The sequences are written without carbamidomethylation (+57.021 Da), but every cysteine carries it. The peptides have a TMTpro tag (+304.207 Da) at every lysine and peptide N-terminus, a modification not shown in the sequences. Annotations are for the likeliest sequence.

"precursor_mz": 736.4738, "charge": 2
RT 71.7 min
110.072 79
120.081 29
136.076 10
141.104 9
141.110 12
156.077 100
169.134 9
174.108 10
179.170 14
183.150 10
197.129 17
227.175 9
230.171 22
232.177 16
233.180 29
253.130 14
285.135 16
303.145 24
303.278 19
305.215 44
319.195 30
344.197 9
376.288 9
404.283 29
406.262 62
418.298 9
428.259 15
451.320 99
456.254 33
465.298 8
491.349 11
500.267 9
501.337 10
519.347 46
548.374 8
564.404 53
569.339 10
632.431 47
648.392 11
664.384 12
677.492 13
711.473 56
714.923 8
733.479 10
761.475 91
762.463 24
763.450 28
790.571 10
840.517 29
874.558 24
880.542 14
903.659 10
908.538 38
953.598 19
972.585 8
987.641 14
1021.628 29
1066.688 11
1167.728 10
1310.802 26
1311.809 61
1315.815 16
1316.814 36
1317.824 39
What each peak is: 451.320 is y1 +K, 564.404 is y2 +L, 711.473 is y3 +F, 840.517 is y4 +E, 953.598 is y5 +L, 1066.688 is y6 +L, 406.262 is b1 +T, 519.347 is b2 +L, 632.431 is b3 +L, 761.475 is b4 +E, 908.538 is b5 +F, 1021.628 is b6 +L, 501.337 is b2-H2O, 491.349 is a2, 733.479 is a4, 880.542 is a5, 120.081 is immonium F, 305.215 is cleaved tag
Suggested sequence: TLLEFLK (prob. 0.99)
Calculated mass: 1470.9307 Da; Matched intensity: 43%; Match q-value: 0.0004; Organism: Homo sapiens; Precursor neutral mass: 1470.933 Da; Order not fixed by the main ion series: none

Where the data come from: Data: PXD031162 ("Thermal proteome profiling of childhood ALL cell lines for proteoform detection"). Sample: Homo sapiens. The sample: material: cells; health: childhood B cell precursor acute lymphoblastic leukemia; extract: soluble protein after heat treatment; fraction: 55. Digestion enzyme: trypsin. The mass spectrometer used was Q Exactive HF, with HCD as the fragmentation method.